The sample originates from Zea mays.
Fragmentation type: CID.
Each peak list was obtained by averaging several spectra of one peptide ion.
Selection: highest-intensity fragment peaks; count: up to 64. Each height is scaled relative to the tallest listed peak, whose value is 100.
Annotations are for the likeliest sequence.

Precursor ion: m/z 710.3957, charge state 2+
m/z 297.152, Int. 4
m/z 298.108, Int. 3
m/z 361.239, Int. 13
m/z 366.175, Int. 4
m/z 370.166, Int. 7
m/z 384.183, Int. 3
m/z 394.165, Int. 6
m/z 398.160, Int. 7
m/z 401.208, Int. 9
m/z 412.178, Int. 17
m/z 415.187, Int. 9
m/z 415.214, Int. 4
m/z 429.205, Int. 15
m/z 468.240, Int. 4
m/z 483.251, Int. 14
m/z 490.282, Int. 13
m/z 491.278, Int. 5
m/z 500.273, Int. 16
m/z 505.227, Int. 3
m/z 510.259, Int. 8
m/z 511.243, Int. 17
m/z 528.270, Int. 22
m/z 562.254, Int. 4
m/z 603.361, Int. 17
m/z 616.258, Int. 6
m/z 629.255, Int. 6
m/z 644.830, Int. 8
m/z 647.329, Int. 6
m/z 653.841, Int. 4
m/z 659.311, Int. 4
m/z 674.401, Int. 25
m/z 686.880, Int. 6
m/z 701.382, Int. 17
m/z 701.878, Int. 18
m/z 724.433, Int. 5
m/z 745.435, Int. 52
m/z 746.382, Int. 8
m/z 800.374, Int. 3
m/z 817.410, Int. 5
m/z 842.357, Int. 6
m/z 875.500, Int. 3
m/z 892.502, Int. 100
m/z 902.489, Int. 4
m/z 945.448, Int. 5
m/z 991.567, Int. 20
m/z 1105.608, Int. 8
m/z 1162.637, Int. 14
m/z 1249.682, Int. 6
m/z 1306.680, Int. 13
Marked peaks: b4-H2O at 297.152 | y3 at 361.239 | a5 at 401.208 | b5-NH3 at 412.178 | int ALET at 415.214 | b5 at 429.205 | y4 at 490.282 | y4 iso1 at 491.278 | a6 at 500.273 | b6-H2O at 510.259 | b6-NH3 at 511.243 | b6 at 528.270 | y5 at 603.361 | y13-H2O²⁺ at 644.830 | y13²⁺ at 653.841 | y6 at 674.401 | precursor-H2O²⁺ at 701.382 | precursor-NH3²⁺ at 701.878 | y7 at 745.435 | b8 at 746.382 | b9-NH3 at 800.374 | b9 at 817.410 | y8 at 892.502 | y9 at 991.567 | y10 at 1105.608 | y11 at 1162.637 | y13 at 1306.680
Rank 1: IGSGNVFAALETLK
Reliability: confident
Close rivals: -
PTMs: none
Monoisotopic mass: 1418.7769 Da
Matched intensity: 79%
Cleavages seen: 10 of 13